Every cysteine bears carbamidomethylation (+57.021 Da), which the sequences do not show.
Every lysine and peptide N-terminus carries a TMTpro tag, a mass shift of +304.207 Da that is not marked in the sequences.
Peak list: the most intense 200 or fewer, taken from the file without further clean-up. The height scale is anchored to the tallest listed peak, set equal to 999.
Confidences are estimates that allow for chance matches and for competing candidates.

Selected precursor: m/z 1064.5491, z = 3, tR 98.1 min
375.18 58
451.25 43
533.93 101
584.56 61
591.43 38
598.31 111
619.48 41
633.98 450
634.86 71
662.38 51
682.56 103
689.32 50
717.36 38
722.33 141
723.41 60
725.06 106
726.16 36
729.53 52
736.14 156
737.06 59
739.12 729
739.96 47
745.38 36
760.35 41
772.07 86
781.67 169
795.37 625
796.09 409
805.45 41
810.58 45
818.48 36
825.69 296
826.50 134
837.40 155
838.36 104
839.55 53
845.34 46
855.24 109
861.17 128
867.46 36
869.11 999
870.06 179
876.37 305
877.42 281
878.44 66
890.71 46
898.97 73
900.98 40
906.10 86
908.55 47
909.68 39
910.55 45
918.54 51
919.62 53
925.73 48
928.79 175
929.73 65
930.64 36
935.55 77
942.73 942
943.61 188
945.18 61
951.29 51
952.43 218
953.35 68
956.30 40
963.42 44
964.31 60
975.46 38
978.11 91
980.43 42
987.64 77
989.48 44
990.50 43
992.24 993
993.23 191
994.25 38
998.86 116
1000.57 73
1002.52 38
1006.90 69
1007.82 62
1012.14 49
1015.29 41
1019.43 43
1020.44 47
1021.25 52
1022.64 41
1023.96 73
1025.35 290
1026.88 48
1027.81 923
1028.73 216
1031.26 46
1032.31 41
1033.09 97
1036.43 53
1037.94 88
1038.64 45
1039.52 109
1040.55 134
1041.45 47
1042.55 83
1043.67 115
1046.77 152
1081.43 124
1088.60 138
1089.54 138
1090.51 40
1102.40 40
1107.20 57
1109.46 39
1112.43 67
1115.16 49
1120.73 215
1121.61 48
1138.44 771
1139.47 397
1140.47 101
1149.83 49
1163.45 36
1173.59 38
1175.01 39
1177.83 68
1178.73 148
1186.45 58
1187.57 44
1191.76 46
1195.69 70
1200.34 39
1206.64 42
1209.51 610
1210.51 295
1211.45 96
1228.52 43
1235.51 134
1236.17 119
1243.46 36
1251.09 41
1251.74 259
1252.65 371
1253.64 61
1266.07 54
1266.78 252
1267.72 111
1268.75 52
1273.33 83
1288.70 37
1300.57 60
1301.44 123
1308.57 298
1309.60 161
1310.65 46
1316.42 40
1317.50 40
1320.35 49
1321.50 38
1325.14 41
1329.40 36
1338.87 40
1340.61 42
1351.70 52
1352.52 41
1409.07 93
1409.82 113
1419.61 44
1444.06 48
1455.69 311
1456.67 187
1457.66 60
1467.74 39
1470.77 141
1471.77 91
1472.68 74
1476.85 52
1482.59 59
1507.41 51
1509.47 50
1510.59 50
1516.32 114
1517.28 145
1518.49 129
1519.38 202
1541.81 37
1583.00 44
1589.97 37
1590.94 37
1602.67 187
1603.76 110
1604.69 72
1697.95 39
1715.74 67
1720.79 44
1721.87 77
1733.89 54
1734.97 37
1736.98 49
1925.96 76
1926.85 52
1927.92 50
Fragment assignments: 375.18 y3+; 533.93 b4++; 598.31 b5++; 633.98 b6++; 682.56 b7++; 722.33 y6+; 723.41 y6+ iso1; 739.12 b8++; 795.37 b9++; 837.40 y7+; 838.36 y7+ iso1; 869.11 b10++; 906.10 y16-H2O++; 919.62 b3-H2O+; 942.73 b11++; 952.43 y8+; 953.35 y8+ iso1; 992.24 b12++; 998.86 y18++; 1027.81 b13++; 1081.43 y9+; 1120.73 b15++; 1138.44 y10+; 1139.47 y10+ iso1; 1195.69 b5+; 1209.51 y11+; 1210.51 y11+ iso1; 1266.78 b6+; 1267.72 b6+ iso1; 1301.44 b18++; 1308.57 y12+; 1309.60 y12+ iso1; 1351.70 b19++; 1409.07 y22++ or b20++; 1455.69 y13+; 1456.67 y13+ iso1; 1476.85 b8+; 1589.97 b9+; 1590.94 b9+ iso1; 1602.67 y14+; 1603.76 y14+ iso1; 1715.74 y15+; 1736.98 b10+; 1925.96 y17+; 1926.85 y17+ iso1
ID: AKEEEAPLLFFVAGEDDMTDSLR
Conf.: firm, 99%
Runners-up: none close
Chemical formula: C129[13C]14H225N29[15N]4O46S | Explained intensity: 49% | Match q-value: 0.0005 | Source protein: Nucleoredoxin (NXN, Q6DKJ4) | Location: 361-383 | Residues the ladder does not order: A1-E4, S21-R23

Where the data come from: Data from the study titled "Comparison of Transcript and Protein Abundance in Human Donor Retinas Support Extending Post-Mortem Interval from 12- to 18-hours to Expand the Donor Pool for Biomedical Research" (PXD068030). The sample analysed here came from Homo sapiens. Conditions of this sample: material: retina (macular punch inferior to fovea); mixed in multiplex: post-mortem interval 12 h and 18 h, 7 donors; fraction: high pH fraction 25% acetonitrile. Enzymatic digestion was performed using trypsin. Precursors were fragmented using CID; instrument: Orbitrap Eclipse. Low-resolution MS/MS; allow 0.5 m/z on fragment masses.